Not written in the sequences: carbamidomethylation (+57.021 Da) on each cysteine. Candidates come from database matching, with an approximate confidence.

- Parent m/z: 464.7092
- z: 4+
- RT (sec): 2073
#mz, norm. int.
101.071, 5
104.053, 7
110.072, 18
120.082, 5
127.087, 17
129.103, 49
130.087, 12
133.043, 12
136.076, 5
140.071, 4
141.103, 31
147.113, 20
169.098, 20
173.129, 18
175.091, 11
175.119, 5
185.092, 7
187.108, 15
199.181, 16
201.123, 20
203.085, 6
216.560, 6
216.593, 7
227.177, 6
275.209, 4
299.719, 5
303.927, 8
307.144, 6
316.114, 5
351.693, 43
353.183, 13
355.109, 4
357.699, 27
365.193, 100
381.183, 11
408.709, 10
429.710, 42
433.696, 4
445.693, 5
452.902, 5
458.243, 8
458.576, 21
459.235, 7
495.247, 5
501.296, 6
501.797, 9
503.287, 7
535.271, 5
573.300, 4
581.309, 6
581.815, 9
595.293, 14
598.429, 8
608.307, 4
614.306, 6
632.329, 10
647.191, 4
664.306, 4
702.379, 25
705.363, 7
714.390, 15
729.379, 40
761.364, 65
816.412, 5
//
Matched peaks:
y1-H2O: 129.10
y1: 147.11
imm H: 110.07
y6²⁺: 353.18
y1-NH3: 130.09
imm C(cam): 133.04
y6: 705.36
y2: 307.14
imm F: 120.08
y8²⁺: 495.25
y5: 608.31
Sequence: NCNFHHGFHPTTVCK
Reliability: 90%
Formula: C80H114N26O22S2 | Calculated monoisotopic mass: 1854.8042 Da | Matched intensity: 17% | Measured neutral mass: 1854.808 Da | Order not shown by the fragments: N1-G7, F8-H9, T11-V13
Looks chimeric with: LSPEEVQK, charge 2, m/z 465.25; its peaks: b2 201.12, y4 503.29, y5 632.33, y6 729.38, y7 816.41

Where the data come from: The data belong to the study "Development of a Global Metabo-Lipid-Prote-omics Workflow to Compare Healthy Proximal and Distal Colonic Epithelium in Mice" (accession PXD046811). Taxon: Mus musculus. The protein sample was treated with trypsin for digestion. Fragmentation by HCD; spectra measured on Q Exactive HF-X.